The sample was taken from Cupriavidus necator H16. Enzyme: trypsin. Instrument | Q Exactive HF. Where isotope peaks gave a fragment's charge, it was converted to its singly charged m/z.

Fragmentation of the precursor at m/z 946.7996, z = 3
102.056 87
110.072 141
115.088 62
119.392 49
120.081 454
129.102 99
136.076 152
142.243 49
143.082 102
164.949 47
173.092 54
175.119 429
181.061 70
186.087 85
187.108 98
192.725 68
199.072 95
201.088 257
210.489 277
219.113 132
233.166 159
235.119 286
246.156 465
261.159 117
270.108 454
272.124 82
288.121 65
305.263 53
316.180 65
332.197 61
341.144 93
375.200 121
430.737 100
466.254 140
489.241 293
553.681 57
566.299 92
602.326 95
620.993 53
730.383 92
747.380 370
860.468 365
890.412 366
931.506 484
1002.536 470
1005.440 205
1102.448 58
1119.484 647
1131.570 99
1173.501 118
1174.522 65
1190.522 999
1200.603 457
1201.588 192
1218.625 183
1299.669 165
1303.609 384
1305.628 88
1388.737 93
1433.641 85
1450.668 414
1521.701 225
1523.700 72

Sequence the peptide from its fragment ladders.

Converting the precursor at m/z 946.7996 (3+) to neutral mass gives 2837.377 Da.

We read the y series from the C-terminus, starting from water plus a proton (19.018):
y1 175.119: +156.101 = R
y2 246.156: +71.037 = A
y3 375.200: +129.044 = E
y4 489.241: +114.041 = N
y5 602.326: +113.085 = L/I
y6 730.383: +128.057 = Q
y7 890.412: +160.029 = C(+57.02)
y8 1005.440: +115.028 = D
y9 1119.484: +114.044 = N
y10 1190.522: +71.038 = A
y11 1303.609: +113.087 = L/I
y12 1450.668: +147.059 = F
y13 1521.701: +71.033 = A
Final y -> MH+: 1316.68 = an open gap

Stepping through the b ions from the N-terminus, beginning from a proton (1.007):
b2 235.119: +234.112 = a gap, perhaps A + Y, or F + S, or H + P
b 747.380: +512.261 = an open gap
b 860.468: +113.088 = L/I
b 931.506: +71.038 = A
b 1002.536: +71.030 = A
b 1131.570: +129.034 = E

b 1131.570 plus y 1521.701 differs from the neutral mass plus two protons by 186.12 = an open gap

Putting the steps together: <gap 234.112><gap 512.261>LAAE<gap 186.12>AFLANDC(cam)QLNEAR. This is not a full sequence. Leu and Ile weigh the same, so both are written L.

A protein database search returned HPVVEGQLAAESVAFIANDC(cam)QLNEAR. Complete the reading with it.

- HP: calculated 234.112, observed 234.112
- VVEGQ: calculated 512.259, observed 512.261
- SV: calculated 186.100, observed 186.12
The whole peptide comes to 2837.377 Da, against 2837.377 measured.

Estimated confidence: confident, 99%
What each peak is: 102.056 -> imm E, 110.072 -> imm H, 115.088 -> internal AA-CO, 120.081 -> imm F, 143.082 -> internal AA, 173.092 -> internal AE-CO, 175.119 -> y1, 186.087 -> internal GQ, 187.108 -> internal SV, 201.088 -> internal AE, 219.113 -> internal AF, 233.166 -> internal FI-CO, 235.119 -> b2, 246.156 -> y2, 261.159 -> internal FI, 270.108 -> internal AES-H2O, 272.124 -> internal AAE, 288.121 -> internal AES, 316.180 -> b3-H2O, 332.197 -> internal AFI, 375.200 -> y3, 430.737 -> b8++, 466.254 -> b9++, 489.241 -> y4, 566.299 -> b11++, 602.326 -> y5, 730.383 -> y6, 747.380 -> b7, 860.468 -> b8, 890.412 -> y7, 931.506 -> b9, 1002.536 -> b10, 1005.440 -> y8, 1102.448 -> y9-NH3, 1119.484 -> y9, 1131.570 -> b11, 1173.501 -> y10-NH3, 1190.522 -> y10, 1200.603 -> b12-H2O, 1201.588 -> b12-NH3, 1218.625 -> b12, 1299.669 -> b13-H2O, 1303.609 -> y11, 1433.641 -> y12-NH3, 1450.668 -> y12, 1521.701 -> y13